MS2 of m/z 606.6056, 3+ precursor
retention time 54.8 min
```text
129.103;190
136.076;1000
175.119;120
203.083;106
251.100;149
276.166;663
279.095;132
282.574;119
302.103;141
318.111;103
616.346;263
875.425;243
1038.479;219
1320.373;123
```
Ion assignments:
175.12	y1 +R
276.17	y2 +T
616.35	y5 +KPD
875.43	y8 +GSD
1038.48	y9 +Y
279.10	b2 +YD
251.10	a2
318.11	DAM internal
136.08	imm(Y)
Peptide matches:
1. YDDAMALYGSDKPDTR, 0.90
Error: +0.7 ppm; Explained intensity: 81%; Bond coverage: 6 of 15; Protein match: Aspartate--tRNA ligase (aspS, Q04I59); Organism: Streptococcus pneumoniae

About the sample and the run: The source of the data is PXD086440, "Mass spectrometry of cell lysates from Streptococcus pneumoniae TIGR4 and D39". Species in the dataset: Streptococcus pneumoniae TIGR4 and Streptococcus pneumoniae D39. Cell lysates of Streptococcus pneumoniae strains TIGR4, a TIGR4 prp deletion mutant and D39 were fractionated by size-exclusion chromatography to identify an unknown protease. Protein bands from SDS-PAGE of the collected fractions were excised and identified by LC-MS/MS. Conditions of this sample: strain: D39; genotype: wild type; material: cell lysate; extract: size-exclusion fractions 4-5, >10 kDa, SDS-PAGE band. Proteolytic enzyme: trypsin. Instrument: Q Exactive HF.